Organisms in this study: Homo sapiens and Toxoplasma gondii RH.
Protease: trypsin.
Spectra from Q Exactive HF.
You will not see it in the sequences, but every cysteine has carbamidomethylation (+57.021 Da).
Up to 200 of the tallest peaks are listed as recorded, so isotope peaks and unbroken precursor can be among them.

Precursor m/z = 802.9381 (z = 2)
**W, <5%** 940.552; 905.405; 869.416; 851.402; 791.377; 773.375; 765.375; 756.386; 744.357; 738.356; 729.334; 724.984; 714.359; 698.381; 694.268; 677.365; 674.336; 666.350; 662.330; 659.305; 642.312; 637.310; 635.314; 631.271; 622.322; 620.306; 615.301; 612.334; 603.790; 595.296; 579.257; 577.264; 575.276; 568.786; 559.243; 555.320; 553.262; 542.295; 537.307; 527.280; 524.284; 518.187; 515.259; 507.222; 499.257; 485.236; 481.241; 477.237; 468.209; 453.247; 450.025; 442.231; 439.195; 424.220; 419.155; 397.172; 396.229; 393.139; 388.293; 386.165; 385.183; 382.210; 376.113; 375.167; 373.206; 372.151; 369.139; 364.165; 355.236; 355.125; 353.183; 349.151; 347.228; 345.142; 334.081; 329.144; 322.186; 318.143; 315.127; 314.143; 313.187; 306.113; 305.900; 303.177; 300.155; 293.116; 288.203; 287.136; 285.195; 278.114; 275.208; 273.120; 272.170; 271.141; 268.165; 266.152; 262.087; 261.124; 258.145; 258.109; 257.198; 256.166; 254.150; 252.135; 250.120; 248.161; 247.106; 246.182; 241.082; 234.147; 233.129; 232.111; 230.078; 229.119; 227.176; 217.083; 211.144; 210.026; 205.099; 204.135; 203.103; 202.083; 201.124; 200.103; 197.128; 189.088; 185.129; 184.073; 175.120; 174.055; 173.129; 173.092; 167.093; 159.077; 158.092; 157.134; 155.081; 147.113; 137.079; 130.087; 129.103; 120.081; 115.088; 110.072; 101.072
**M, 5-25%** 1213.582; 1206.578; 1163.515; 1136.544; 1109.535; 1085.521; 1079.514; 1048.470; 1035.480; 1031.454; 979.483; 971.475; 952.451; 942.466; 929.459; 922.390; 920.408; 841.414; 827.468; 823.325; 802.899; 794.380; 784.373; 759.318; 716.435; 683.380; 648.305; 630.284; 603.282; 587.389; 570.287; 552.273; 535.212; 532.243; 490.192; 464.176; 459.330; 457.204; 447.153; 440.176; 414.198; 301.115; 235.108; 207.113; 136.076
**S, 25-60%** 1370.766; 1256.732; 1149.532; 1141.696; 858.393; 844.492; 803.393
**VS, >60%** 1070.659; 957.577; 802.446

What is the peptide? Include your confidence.
1) AYNDALIQEQALKK (prob. 99%)

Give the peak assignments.
957.577: y8
1070.659: y9
844.492: y7
1141.696: y10
1370.766: y12
1256.732: y11
827.468: y7-NH3
716.435: y6
207.113: a2
464.176: b4
648.305: b6
301.115: internal NDA
630.284: b6-H2O
587.389: y5
535.212: b5
459.330: y4
447.153: b4-NH3
414.198: internal NDAL
136.076: Y immonium
235.108: b2
457.204: internal QEQA
940.552: y8-NH3
393.139: internal YND
620.306: a6
744.357: b7-NH3
631.271: b6-NH3
518.187: b5-NH3
388.293: y3
275.208: y2
129.103: y1-H2O
230.078: internal ND
386.165: internal QEQ
507.222: a5
258.109: internal QE
300.155: internal DAL
278.114: internal YN
147.113: y1
313.187: internal QAL
349.151: b3
329.144: internal EQA
442.231: internal EQAL
130.087: y1-NH3
200.103: internal QA
202.083: internal ND-CO
257.198: y2-H2O
355.236: internal LIQ
101.072: Q immonium
227.176: internal LI
137.079: Y immonium iso1
250.120: internal YN-CO
Probable second peptide in the scan: ALAAQNIVEDM(ox)EQR/2 at m/z 802.39, with y1 175.120, b2 185.129, b3 256.166, y2 303.177, y4 579.257, y6 823.325, y7 922.390, y8 1035.480